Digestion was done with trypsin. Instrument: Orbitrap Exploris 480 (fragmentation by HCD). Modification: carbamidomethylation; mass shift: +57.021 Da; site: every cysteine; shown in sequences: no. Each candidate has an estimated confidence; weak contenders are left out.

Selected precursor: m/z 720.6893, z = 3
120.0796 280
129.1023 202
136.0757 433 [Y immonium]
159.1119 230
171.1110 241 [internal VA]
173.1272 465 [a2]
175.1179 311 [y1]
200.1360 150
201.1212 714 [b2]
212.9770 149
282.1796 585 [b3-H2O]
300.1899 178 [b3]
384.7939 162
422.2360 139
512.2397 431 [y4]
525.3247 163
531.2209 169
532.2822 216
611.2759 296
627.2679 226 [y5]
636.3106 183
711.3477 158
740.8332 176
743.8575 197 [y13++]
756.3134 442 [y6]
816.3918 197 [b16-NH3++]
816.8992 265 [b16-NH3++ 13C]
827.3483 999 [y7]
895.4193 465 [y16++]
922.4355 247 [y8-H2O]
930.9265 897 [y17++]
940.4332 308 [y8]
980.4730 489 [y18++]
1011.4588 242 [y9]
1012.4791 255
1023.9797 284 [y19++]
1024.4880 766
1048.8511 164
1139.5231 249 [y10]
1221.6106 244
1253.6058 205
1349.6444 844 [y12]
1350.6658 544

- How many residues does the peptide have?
  Peptide length = 20 residues.

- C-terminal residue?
  Residue: arginine (R).

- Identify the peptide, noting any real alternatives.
  LSVASTDHPLQALAEDYSSR
Assignment confidence: 0.99